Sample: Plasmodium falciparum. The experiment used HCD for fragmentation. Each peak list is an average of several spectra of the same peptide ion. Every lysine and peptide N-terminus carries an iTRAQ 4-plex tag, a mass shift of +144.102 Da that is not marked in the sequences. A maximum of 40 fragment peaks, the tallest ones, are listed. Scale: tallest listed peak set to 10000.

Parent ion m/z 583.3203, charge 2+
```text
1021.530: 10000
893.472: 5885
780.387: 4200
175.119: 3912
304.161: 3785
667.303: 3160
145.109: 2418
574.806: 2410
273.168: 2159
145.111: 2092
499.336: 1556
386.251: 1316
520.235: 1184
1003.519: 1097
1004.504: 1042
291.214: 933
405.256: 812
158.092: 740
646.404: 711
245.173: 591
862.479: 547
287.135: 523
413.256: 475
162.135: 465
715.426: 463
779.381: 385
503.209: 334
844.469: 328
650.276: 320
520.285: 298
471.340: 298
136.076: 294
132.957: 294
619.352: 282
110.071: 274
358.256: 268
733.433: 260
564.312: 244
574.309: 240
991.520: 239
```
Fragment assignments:
ion	m/z
y1	175.119
y2	304.161
y4	520.235
y5	667.303
y6	780.387
y7	893.472
b1	273.168
b2	386.251
b3	499.336
b4	646.404
b5	733.433
b6	862.479
b7	991.520
y1-NH3	158.092
y2-NH3	287.135
y4-NH3	503.209
y5-NH3	650.276
b5-H2O	715.426
b6-H2O	844.469
a1	245.173
a2	358.256
a3	471.340
precursor-H2O++	574.309
precursor-NH3++	574.806
tag ion	145.109
Peptide candidates: {"QILFSEER": "confident"}
PTMs: only the fixed ones
Monoisotopic mass: 1164.6261 Da
Share of listed intensity explained: 67%
Bonds covered: 7 of 7
Organism: Plasmodium falciparum